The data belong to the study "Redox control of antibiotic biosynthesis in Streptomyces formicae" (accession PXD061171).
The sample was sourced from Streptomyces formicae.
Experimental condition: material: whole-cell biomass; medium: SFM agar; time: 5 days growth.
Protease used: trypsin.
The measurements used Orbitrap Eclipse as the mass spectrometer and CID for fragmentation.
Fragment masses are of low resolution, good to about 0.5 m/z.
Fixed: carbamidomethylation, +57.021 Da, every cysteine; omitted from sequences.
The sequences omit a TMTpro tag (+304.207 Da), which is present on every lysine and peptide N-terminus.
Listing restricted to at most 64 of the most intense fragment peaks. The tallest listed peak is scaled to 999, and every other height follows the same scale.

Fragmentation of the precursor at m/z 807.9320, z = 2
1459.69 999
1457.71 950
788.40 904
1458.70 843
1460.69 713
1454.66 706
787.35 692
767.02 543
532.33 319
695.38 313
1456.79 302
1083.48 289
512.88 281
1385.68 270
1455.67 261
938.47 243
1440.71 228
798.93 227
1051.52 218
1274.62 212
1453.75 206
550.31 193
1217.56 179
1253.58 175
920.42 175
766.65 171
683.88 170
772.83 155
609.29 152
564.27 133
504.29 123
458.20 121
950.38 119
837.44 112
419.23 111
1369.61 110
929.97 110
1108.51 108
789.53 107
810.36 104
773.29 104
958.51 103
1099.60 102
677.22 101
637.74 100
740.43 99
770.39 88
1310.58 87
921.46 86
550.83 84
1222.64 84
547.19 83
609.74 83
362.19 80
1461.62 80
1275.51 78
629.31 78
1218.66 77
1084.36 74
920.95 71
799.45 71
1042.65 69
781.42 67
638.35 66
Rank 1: GGIYDQLGGGFAR 99%
Mods: only the fixed ones; Formula: C66[13C]7H112N18[15N]2O21; Calculated mass: 1613.8486 Da; Error: +0.5 ppm; Observed mass: 1613.849 Da
Peak assignments: {"b1": 362.19, "b2": 419.23, "a3": 504.29, "b3": 532.33, "y6-NH3": 547.19, "y6": 564.27, "y7 or b4-H2O": 677.22, "b4": 695.38, "y8-NH3": 788.40, "y8-NH3 13C": 789.53, "precursor-H2O++": 798.93, "b5": 810.36, "y9": 920.42, "b6": 938.47, "b7": 1051.52, "y10": 1083.48, "y10 13C": 1084.36, "b8": 1108.51, "b10": 1222.64, "y12": 1253.58, "b11": 1369.61, "b12": 1440.71}